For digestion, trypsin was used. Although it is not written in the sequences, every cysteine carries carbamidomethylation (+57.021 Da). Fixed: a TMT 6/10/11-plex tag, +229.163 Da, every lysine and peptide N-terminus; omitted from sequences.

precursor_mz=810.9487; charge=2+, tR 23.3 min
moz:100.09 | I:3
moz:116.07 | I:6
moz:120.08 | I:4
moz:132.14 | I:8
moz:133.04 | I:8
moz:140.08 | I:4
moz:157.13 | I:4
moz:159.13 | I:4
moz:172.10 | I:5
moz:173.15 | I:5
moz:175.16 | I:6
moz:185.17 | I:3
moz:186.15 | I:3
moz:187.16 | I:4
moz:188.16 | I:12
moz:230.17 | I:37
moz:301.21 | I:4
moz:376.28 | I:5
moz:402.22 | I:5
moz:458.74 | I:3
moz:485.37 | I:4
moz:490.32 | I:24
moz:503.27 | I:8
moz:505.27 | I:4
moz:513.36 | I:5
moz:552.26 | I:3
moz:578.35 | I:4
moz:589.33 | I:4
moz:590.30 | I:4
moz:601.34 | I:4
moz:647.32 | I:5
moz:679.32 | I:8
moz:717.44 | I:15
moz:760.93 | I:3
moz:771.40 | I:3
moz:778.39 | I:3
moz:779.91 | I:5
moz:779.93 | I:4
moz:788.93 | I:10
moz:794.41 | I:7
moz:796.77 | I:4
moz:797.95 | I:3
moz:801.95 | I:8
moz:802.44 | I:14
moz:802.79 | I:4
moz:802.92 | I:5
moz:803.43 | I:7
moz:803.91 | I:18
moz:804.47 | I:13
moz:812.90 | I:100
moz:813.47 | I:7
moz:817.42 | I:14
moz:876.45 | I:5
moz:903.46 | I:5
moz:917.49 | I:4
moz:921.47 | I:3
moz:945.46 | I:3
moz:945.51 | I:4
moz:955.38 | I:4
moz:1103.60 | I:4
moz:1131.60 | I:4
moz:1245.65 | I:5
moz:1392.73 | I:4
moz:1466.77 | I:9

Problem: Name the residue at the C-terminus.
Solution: Lysine, symbol K.

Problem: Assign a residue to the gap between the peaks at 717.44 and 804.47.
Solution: The gap amounts to 87.03; the matching residue is serine (S) at residue mass 87.03.

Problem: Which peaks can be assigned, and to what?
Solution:
230.17,tag ion
376.28,y1+
402.22,b2+
490.32,y2+
503.27,b3+
590.30,b4+
601.34,y10-H2O++
647.32,b5+
717.44,y4+
801.95,precursor-H2O++
802.44,precursor-NH3++
804.47,y5+
817.42,b7+
1131.60,b10+
1245.65,b11+

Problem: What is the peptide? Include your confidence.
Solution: GDTSGGLSNINK
Probability: 0.99

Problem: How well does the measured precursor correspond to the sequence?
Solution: Calculated m/z 810.9515 implies an error of -3.5 ppm.

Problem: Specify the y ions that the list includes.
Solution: y1, y2, y4 and y5.

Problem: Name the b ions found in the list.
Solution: b2, b3, b4, b5, b7, b10 and b11.